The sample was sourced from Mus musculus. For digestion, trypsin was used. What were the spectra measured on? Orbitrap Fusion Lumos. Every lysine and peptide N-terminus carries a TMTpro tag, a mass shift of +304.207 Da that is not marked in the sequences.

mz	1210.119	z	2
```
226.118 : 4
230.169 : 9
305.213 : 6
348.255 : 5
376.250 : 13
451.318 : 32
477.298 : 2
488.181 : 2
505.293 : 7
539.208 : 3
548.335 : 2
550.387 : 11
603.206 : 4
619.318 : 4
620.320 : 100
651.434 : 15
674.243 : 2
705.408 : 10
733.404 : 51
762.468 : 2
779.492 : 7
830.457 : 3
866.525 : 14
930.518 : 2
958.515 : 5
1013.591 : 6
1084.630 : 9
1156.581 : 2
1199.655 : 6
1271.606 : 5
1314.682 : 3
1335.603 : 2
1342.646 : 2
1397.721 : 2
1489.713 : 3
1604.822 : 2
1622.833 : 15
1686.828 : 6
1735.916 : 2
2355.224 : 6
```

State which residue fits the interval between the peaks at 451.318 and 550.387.
A difference of 99.069 is observed; it matches valine (V), residue mass 99.068.

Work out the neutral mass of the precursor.
In daltons, 2418.223, from (m/z − 1.00728) × 2.

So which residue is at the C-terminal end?
That is lysine (K).

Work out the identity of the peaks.
| m/z | ion |
|---|---|
| 226.118 | internal PQ |
| 305.213 | tag ion |
| 348.255 | a1 |
| 376.250 | b1 |
| 451.318 | y1 |
| 477.298 | a2 |
| 488.181 | internal PQM(ox)D |
| 505.293 | b2 |
| 550.387 | y2 |
| 603.206 | internal PQM(ox)DD |
| 620.320 | b3 |
| 651.434 | y3 |
| 674.243 | internal PQM(ox)DDA |
| 705.408 | a4 |
| 733.404 | b4 |
| 762.468 | y4-NH3 |
| 779.492 | y4 |
| 830.457 | b5 |
| 866.525 | y5 |
| 930.518 | a6 |
| 958.515 | b6 |
| 1013.591 | y6 |
| 1084.630 | y7 |
| 1156.581 | b8-CH4SO |
| 1199.655 | y8 |
| 1271.606 | b9-CH4SO |
| 1314.682 | y9 |
| 1335.603 | b9 |
| 1342.646 | b10-CH4SO |
| 1397.721 | y10-CH4SO |
| 1489.713 | b11-CH4SO |
| 1622.833 | y12-CH4SO |
| 1686.828 | y12 |
| 1735.916 | y13-CH4SO |

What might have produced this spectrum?
AEDIPQM(ox)DDAFSQTVK - near certain, 99%

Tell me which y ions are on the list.
y1, y2, y3, y4, y5, y6, y7, y8, y9 and y12.

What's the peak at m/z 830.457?
The peak at m/z 830.457 is the ion b5, which here means the first 5 residues (AEDIP), charge 1+.